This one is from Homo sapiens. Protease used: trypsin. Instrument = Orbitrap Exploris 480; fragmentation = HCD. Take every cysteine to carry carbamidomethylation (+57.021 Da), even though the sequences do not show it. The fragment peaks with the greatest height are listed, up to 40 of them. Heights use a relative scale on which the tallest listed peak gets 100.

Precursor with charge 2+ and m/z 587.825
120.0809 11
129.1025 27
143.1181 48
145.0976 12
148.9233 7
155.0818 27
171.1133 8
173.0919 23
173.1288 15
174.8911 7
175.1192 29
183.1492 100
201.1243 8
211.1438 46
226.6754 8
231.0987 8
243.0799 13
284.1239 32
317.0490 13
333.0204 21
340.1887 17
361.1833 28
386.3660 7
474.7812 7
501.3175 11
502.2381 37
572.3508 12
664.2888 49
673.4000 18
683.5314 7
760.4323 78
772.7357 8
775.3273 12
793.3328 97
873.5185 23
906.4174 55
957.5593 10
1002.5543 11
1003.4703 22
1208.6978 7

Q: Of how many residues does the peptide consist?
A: Residue count: 11.

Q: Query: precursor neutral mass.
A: That works out to 1173.635 Da: (m/z − 1.00728) × 2.

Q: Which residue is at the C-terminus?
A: Arginine, R.

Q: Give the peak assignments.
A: 175.12 is y1, 501.32 is y4, 572.35 is y5, 673.40 is y6, 760.43 is y7, 873.52 is y8, 1002.55 is y9, 173.09 is b2, 155.08 is b2-H2O, 284.12 is b3-H2O, 145.10 is a2

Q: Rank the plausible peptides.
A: ATEISTAVVQR
How sure: secure

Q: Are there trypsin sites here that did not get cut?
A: None.

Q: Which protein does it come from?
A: Formin-binding protein 4 (FNBP4, Q8N3X1), residues 793 to 803.